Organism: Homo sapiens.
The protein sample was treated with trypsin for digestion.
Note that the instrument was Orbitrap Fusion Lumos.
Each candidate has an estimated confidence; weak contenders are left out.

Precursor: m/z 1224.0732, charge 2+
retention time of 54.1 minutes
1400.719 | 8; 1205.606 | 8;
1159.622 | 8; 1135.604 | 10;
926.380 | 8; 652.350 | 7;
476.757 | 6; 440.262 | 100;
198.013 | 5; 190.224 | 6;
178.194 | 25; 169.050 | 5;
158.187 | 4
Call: ASC(+57.02)DAGPMVASHQSPLVSPDPPAR (uncertain)
Ion assignments: y4 440.262; y6 652.350; y11 1135.604; y13 1400.719